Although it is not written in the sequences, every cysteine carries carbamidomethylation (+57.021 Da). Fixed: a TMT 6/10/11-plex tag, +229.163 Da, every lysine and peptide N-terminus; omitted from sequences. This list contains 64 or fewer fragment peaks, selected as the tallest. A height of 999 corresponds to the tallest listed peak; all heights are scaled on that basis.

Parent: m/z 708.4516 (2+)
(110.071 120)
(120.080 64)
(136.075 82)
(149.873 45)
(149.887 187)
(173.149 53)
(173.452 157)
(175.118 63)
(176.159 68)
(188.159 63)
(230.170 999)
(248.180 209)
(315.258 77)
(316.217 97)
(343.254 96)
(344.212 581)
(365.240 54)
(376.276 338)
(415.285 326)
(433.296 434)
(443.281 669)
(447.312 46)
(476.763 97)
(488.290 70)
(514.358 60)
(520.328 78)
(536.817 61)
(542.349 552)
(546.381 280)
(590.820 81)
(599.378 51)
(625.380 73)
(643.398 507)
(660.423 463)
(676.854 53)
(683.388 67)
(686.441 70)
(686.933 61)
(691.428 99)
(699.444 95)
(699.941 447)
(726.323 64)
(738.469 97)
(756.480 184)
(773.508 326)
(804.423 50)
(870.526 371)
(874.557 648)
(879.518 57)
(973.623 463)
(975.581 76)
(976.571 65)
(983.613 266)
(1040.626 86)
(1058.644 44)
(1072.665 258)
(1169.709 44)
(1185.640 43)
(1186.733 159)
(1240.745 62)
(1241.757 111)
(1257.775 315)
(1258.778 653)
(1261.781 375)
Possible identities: {"NVVTLNLGK": 0.99}
PTMs: only the fixed ones; Error: -1.9 ppm; Measured neutral mass: 1414.889 Da; Stretches of unproven order: none
Fragment assignments: 376.276 is y1, 433.296 is y2, 546.381 is y3, 660.423 is y4, 773.508 is y5, 874.557 is y6, 973.623 is y7, 344.212 is b1, 443.281 is b2, 542.349 is b3, 643.398 is b4, 756.480 is b5, 870.526 is b6, 983.613 is b7, 1040.626 is b8, 625.380 is b4-H2O, 738.469 is b5-H2O, 316.217 is a1, 415.285 is a2, 514.358 is a3, 699.444 is precursor-H2O++, 699.941 is precursor-NH3++, 230.170 is whole tag

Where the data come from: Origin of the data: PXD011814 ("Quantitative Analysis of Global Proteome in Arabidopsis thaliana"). Organism: Arabidopsis thaliana. Recorded for this sample: material: seedling. enzyme=trypsin. Note that the data were acquired on Q Exactive with HCD fragmentation.